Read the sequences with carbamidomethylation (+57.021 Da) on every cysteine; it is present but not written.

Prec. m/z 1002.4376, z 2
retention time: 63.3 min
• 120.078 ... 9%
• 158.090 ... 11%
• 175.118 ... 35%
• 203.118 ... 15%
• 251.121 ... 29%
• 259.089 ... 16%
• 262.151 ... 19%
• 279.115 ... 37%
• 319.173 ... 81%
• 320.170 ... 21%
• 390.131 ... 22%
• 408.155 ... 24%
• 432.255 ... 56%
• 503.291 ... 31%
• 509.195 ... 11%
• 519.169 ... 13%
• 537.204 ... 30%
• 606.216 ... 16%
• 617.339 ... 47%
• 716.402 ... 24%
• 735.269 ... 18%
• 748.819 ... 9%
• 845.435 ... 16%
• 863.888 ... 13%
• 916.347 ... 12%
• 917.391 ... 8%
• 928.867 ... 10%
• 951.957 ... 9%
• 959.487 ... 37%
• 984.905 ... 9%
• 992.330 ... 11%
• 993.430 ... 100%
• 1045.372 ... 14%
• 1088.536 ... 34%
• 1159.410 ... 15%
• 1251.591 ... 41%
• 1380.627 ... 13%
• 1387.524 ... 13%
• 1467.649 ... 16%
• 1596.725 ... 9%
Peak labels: y1+ at 175.12, y2+ at 262.15, y3+ at 319.17, y4+ at 432.26, y5+ at 503.29, y6+ at 617.34, y7+ at 716.40, y8+ at 845.44, y9+ at 959.49, y10+ at 1088.54, y11+ at 1251.59, y12+ at 1380.63, y13+ at 1467.65, y14+ at 1596.73, b2+ at 279.12, b3+ at 408.16, b4+ at 537.20, b7+ at 916.35, b8+ at 1045.37, b9+ at 1159.41, b11+ at 1387.52, y1-NH3+ at 158.09, b5-H2O+ at 606.22, b6-H2O+ at 735.27, a2+ at 251.12, p-H2O++ at 993.43, internal EE at 259.09, internal MEE at 390.13, immonium F at 120.08
Candidates:
  FMEESEYENEVNALGSR [99%]
Modifications: none
Calculated monoisotopic mass: 2002.8578 Da
Precursor error: +1.4 ppm
Bonds covered: 15 of 16
Neutral mass: 2002.861 Da
Order not shown by the fragments: F1-M2

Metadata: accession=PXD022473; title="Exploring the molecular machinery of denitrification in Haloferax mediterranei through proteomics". Origin (species): Haloferax mediterranei ATCC 33500. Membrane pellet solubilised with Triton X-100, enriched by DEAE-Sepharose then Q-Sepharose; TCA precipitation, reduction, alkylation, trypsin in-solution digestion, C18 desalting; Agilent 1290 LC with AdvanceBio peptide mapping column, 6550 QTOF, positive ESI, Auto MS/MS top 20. enzyme=trypsin. The experiment used CID for fragmentation.